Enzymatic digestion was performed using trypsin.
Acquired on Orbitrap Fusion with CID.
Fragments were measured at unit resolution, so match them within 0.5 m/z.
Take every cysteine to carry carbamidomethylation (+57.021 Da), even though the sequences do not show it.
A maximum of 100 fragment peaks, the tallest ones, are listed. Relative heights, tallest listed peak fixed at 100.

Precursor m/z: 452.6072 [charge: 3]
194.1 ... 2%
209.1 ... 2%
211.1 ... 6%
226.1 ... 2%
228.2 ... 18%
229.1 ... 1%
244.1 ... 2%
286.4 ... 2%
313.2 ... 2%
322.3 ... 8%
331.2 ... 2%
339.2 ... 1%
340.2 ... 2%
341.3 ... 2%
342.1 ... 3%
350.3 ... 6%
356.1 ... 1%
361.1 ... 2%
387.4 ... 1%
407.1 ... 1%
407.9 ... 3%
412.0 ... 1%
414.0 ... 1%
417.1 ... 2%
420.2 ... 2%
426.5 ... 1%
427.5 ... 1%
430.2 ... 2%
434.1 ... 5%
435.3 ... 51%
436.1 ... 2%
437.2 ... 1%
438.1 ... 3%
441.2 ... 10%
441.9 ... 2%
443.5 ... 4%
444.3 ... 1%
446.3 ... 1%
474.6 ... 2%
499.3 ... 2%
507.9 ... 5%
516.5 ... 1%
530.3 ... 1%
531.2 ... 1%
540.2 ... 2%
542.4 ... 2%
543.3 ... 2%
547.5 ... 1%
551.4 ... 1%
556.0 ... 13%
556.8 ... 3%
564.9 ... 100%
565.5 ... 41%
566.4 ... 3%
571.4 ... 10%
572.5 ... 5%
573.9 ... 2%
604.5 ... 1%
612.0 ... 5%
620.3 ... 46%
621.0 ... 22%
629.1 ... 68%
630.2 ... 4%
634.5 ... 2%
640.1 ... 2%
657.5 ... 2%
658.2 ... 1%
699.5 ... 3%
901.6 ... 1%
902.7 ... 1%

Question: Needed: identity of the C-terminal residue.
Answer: Lysine, K.

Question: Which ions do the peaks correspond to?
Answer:
571.4,y5
286.4,y5²⁺
699.5,y6 +K
350.3,y6²⁺
407.9,y7²⁺ +D
507.9,y9²⁺ +LS
564.9,y10²⁺ +N
629.1,y11²⁺ +Q
228.2,b2 +VQ
342.1,b3 +N
657.5,b6 +LSD
556.0,y10-H2O²⁺
211.1,b2-NH3
572.5,y5+i

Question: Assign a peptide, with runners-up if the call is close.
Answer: VQNLSDKPLTLK
Est. probability: 99%
Alternatives: none close

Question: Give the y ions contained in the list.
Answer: y5, y6, y7, y9, y10 and y11.

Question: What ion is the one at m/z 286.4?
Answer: Peak at m/z 286.4, assigned y5²⁺: the last 5 residues (PLTLK), charge 2+.